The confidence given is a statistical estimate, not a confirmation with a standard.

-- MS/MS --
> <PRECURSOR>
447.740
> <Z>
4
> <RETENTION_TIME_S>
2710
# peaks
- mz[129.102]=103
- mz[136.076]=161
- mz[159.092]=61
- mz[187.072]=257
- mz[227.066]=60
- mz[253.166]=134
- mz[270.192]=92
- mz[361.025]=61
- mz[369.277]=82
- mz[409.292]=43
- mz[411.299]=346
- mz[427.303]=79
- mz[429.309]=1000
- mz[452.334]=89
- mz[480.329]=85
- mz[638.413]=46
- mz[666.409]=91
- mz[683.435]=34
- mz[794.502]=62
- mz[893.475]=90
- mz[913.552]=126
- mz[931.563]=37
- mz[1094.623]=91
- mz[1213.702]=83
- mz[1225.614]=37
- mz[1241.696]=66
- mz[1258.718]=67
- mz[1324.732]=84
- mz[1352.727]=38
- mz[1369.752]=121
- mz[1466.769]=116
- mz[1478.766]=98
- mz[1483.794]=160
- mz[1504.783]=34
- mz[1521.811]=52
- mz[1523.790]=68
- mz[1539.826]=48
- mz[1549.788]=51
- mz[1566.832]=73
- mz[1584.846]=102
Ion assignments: 270.192 is b2 +IR, 480.329 is b4 +PL, 666.409 is b5 +W, 794.502 is b6 +K, 931.563 is b7 +H, 1094.623 is b8 +Y, 1241.696 is b9 +F, 1369.752 is b10 +Q, 1483.794 is b11 +N, 1584.846 is b12 +T, 187.072 is y2-NH3, 253.166 is b2-NH3, 913.552 is b7-H2O, 1352.727 is b10-NH3, 1466.769 is b11-NH3, 1566.832 is b12-H2O, 452.334 is a4, 638.413 is a5, 1213.702 is a9, 136.076 is Y immonium, 159.092 is W immonium
Proposed sequence: IRPLWKHYFQNTQG - 99%
Molecular formula: C84H122N24O20; Monoisotopic mass: 1786.9267 Da; Bonds covered: 10 of 13; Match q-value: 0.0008; Source protein: ADP-ribosylation factor 4 (ARF4, P18085); Position in protein: 74-87; Protein's organism: Homo sapiens; Order not fixed by the main ion series: I1-R2, P3-L4, Q13-G14

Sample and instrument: Species in the dataset: Homo sapiens and Human immunodeficiency virus 1. Experimental condition: strain: CD4.221-C*12:02; material: B lymphoblastoid cells; treatment: HIV-1 NL4-3 PolV472A infection; genotype: virus Pol V472A mutant; time: 3 days post infection; extract: HLA class I peptides (W6/32 immunoprecipitation); fraction: odd fraction pool. Sample preparation did not include digestion with a protease. Source instrument: Q Exactive HF.